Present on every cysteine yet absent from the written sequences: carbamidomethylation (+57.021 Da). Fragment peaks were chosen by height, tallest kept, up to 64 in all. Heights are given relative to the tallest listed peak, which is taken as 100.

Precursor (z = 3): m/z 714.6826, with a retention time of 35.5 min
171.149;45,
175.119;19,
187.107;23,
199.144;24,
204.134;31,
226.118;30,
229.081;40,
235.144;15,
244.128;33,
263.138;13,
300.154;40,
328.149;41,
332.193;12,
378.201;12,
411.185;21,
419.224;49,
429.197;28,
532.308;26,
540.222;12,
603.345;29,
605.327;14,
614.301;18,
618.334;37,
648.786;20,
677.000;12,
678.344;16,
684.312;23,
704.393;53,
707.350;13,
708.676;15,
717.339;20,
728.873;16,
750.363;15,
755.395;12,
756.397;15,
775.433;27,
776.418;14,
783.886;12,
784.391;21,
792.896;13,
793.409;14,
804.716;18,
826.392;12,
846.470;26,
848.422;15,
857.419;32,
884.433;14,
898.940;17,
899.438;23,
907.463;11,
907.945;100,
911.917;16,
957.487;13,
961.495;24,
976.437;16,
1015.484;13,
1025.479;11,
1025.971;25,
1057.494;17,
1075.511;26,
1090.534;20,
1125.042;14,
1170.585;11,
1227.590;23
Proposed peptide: [+42.0106]-ADVTEQTKHEDAATAISQGK - near certain, 99%
Formula: C88H144N26O36 | Monoisotopic mass: 2141.0237 Da | Backbone bonds with an ion: 18 of 19 | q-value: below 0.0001 | Source protein: Tetratricopeptide SHNi-TPR domain-containing protein (100121842, A0A7M7GFB5) | Taxon: Nasonia vitripennis | Precursor neutral mass: 2141.026 Da | Residues whose order the peaks leave open: G19-K20
Peak labels: y2-NH3 187.107 | y2 204.134 | internal AAT-H2O 226.118 | b2 229.081 | internal AAT 244.128 | a3 300.154 | b3 328.149 | y3 332.193 | b4-H2O 411.185 | y4 419.224 | b4 429.197 | y5 532.308 | b5-H2O 540.222 | y6 603.345 | y12++ 614.301 | b11++ 648.786 | y19+++ 677.000 | y13++ 678.344 | b12++ 684.312 | y7 704.393 | precursor-H2O+++ 708.676 | y14++ 728.873 | y8 775.433 | y15-NH3++ 784.391 | y15++ 792.896 | y9 846.470 | y16-H2O++ 848.422 | y16++ 857.419 | y17-H2O++ 898.940 | y17-NH3++ 899.438 | y17++ 907.945 | y18++ 957.487 | y10 961.495 | y11 1090.534 | y12 1227.590

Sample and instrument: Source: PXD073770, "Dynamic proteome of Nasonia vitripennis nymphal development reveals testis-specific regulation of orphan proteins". The sample comes from Nasonia vitripennis. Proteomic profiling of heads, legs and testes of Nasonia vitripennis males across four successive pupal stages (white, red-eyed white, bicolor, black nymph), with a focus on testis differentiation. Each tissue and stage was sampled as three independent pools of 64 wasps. Digested with trypsin. Spectra from Q Exactive HF.